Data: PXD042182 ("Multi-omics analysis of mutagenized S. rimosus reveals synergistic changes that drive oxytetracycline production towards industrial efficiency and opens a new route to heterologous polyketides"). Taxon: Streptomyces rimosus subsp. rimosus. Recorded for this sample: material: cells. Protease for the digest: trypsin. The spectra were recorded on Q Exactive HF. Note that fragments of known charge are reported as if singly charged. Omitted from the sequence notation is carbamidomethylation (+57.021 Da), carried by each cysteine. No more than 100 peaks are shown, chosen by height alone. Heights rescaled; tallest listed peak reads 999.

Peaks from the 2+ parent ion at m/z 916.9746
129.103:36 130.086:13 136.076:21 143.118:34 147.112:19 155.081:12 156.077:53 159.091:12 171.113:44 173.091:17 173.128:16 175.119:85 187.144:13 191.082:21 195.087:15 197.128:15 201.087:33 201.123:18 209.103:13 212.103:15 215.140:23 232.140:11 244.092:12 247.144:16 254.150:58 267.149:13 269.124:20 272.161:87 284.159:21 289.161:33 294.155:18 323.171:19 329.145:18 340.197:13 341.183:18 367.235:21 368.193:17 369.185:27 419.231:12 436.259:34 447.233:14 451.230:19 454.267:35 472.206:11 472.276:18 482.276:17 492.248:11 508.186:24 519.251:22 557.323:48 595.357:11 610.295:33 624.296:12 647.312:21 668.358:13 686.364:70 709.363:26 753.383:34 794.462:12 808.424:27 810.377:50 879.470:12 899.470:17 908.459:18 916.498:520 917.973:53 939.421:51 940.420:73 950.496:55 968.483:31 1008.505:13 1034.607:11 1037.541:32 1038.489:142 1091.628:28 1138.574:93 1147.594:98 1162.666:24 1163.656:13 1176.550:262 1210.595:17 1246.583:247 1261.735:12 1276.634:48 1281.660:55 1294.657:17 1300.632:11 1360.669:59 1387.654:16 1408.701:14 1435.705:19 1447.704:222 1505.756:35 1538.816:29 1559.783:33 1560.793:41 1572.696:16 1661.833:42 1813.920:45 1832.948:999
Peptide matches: {"FFTRPQAALDEPWVR": "probable, 90%"}
Monoisotopic mass: 1831.9370 Da; Precursor mass error: -1.3 ppm; Backbone bonds with an ion: 6 of 14; Neutral mass: 1831.935 Da; Order taken from the database: T3-R4, P5-D10, P12-W13
Annotated peaks: 175.119 = y(1) +R, 557.323 = y(4) +PWV, 686.364 = y(5) +E, 1281.660 = y(11), 1538.816 = y(13) +TR, 1147.594 = b(10), 1276.634 = b(11) +E, 1559.783 = b(13) +PW, 668.358 = y(5)-18, 968.483 = y(8)-17, 267.149 = a(2), 368.193 = a(3), 908.459 = precursor-17(2+), 1832.948 = precursor, 159.091 = imm W, 1560.793 = b(13) 13C